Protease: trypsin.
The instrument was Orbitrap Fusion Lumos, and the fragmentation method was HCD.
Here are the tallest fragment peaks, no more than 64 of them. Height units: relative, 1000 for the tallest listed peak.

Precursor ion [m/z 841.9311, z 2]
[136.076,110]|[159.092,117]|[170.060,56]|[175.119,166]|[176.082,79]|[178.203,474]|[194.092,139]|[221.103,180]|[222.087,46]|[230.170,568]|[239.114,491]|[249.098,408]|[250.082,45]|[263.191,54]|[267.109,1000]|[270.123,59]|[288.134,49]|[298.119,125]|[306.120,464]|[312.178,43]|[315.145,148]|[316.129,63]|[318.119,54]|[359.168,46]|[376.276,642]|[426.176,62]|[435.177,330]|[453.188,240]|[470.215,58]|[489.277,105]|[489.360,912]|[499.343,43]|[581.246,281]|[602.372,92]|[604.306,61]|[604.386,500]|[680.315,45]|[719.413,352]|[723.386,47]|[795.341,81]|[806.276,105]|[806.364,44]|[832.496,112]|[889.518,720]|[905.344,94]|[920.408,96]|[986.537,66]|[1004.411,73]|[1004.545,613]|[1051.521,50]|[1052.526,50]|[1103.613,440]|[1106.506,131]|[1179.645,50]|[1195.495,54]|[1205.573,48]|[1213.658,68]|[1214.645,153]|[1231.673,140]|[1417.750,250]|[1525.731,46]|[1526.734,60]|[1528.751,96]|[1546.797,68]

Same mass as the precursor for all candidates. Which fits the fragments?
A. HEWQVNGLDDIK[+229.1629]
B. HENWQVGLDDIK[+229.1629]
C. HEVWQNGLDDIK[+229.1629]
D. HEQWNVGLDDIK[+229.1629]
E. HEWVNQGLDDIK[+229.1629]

A

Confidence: 90%
Fragment matches: 159.09 -> imm(W); 230.17 -> whole tag; 239.11 -> a2; 249.10 -> b2-H2O; 267.11 -> b2; 288.13 -> EW-CO internal; 298.12 -> EW-H2O internal; 315.15 -> WQ internal; 316.13 -> EW internal; 376.28 -> y1; 435.18 -> b3-H2O; 453.19 -> b3; 489.36 -> y2; 581.25 -> b4; 604.39 -> y3; 680.32 -> b5; 719.41 -> y4; 832.50 -> y5; 889.52 -> y6; 986.54 -> y7-NH3; 1213.66 -> y9-NH3